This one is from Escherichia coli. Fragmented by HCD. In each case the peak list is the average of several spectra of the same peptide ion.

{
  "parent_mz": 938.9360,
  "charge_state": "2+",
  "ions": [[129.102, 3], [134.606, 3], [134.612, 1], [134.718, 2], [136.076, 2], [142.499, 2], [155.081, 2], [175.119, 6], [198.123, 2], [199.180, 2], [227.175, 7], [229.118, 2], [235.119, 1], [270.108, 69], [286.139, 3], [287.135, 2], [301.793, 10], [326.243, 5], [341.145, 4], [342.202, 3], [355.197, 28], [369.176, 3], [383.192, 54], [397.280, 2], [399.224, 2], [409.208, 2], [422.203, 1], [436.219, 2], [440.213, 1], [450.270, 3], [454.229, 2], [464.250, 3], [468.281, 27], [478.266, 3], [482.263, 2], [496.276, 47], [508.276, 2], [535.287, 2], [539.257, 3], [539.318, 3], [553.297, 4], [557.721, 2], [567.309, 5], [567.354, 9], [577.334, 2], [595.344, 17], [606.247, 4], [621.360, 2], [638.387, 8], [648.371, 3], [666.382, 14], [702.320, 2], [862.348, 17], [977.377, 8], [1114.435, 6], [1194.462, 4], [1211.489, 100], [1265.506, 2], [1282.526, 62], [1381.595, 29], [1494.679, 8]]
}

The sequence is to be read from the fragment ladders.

The precursor appears at m/z 938.9360 with charge 2+; its neutral mass is 1875.857 Da.

y ions, from the C-terminus, starting at water plus a proton (19.018):
y1 175.119: +156.101 = R
y(n) 539.257: +364.138 = residues left unassigned
y(n) 702.320: +163.063 = Y
y(n) 862.348: +160.028 = a gap consistent with C + G
y(n) 977.377: +115.029 = D
y(n) 1114.435: +137.058 = H
y(n) 1211.489: +97.054 = P
y(n) 1282.526: +71.037 = A
y(n) 1381.595: +99.069 = V
y(n) 1494.679: +113.084 = L/I
MH+ exceeds the last y ion by 382.19, corresponding to residues left unassigned

b series, N-terminal residue first, counted from a proton (1.007):
b2 155.081: +154.074 = a gap consistent with G + P
b3 270.108: +115.027 = D
b4 383.192: +113.084 = L/I
b5 496.276: +113.084 = L/I
b6 595.344: +99.068 = V
b7 666.382: +71.038 = A

Result: [gap 154.074]DLLVAPHD[gap 160.028]Y[gap 364.138]R, incomplete where a mass is shown. L = Leu or Ile.

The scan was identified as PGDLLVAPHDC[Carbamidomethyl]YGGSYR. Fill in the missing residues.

The gap of 154.074 is PG, calculated 154.074.
The gap of 160.028 is C[Carbamidomethyl], calculated 160.031.
The gap of 364.138 is GGSY, calculated 364.138.
Whole peptide: calculated 1875.857 Da, measured 1875.857.

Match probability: 99%
Fragment matches: 136.076 immonium Y | 155.081 b(2) | 175.119 y(1) | 199.180 internal LL-CO | 227.175 internal LL | 229.118 internal DL | 235.119 internal PH | 270.108 b(3) | 286.139 internal GDL | 326.243 internal LLV | 342.202 internal DLL | 355.197 a(4) | 383.192 b(4) | 397.280 internal LLVA | 399.224 internal GDLL | 468.281 a(5) | 478.266 b(5)-H2O | 496.276 b(5) | 539.257 y(5) | 557.721 y(9)++ | 567.354 a(6) | 577.334 b(6)-H2O | 595.344 b(6) | 606.247 y(10)++ | 638.387 a(7) | 648.371 b(7)-H2O | 666.382 b(7) | 702.320 y(6) | 862.348 y(7) | 977.377 y(8) | 1114.435 y(9) | 1194.462 y(10)-NH3 | 1211.489 y(10) | 1265.506 y(11)-NH3 | 1282.526 y(11) | 1381.595 y(12) | 1494.679 y(13)